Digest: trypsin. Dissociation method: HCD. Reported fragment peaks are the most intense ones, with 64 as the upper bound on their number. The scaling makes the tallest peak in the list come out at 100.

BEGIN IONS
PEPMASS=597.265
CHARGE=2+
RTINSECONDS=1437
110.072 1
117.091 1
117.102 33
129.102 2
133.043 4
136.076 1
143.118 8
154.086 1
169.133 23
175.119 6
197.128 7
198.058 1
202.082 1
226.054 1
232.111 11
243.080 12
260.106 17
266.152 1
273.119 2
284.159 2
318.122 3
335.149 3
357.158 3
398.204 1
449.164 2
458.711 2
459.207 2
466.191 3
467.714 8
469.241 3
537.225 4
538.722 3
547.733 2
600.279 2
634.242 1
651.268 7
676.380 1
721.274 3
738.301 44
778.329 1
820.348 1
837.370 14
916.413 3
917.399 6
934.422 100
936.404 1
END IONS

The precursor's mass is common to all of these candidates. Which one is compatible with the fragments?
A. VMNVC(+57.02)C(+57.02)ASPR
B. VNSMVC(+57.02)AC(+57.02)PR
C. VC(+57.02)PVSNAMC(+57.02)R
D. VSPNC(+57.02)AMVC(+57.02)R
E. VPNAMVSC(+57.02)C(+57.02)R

Candidate C: VC(+57.02)PVSNAMC(+57.02)R. Ion types: b and y; matched: 2 for A, 2 for B, 12 for C, 5 for D and 4 for E.

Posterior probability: 99%
Peaks accounted for: 175.12: y1, 335.15: y2, 466.19: y3, 537.23: y4, 651.27: y5, 738.30: y6, 837.37: y7, 934.42: y8, 467.71: y8^2, 547.73: y9^2, 260.11: b2, 357.16: b3, 318.12: y2-NH3, 449.16: y3-NH3, 634.24: y5-NH3, 721.27: y6-NH3, 820.35: y7-NH3, 916.41: y8-H2O, 917.40: y8-NH3, 458.71: y8-H2O^2, 459.21: y8-NH3^2, 538.72: y9-H2O^2, 232.11: a2, 169.13: int PV-CO, 197.13: int PV, 202.08: int SN, 266.15: int PVS-H2O, 273.12: int SNA, 284.16: int PVS, 398.20: int PVSN, 469.24: int PVSNA, 600.28: int PVSNAM, 133.04: Imm-C(cam)